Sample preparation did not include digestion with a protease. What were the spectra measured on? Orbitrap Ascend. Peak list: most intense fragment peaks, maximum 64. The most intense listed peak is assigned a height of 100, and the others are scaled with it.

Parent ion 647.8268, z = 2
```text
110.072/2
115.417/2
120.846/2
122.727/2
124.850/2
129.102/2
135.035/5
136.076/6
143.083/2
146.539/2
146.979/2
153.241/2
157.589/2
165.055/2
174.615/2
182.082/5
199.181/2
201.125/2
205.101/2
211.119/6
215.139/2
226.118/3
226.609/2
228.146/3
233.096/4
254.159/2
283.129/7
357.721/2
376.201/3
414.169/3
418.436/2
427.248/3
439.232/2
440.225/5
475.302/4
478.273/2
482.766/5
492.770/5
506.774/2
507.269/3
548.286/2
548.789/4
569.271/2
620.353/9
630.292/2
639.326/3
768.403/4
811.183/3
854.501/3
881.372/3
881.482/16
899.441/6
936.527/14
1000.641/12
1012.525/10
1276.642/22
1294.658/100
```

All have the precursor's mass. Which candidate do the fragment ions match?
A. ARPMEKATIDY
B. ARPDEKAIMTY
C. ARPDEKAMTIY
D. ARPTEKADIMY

Option B: ARPDEKAIMTY. The matched b and y ions number 2 for A, 10 for B, 6 for C and 2 for D.

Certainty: 0.99
Fragment assignments:
b8	881.482
b9	1012.525
y2	283.129
b2-NH3	211.119
imm. Y	136.076
y1	182.082
b4	440.225
b7	768.403
b2	228.146
y3	414.169
b5	569.271
b9^2+	506.774
b10-H2O^2+	548.286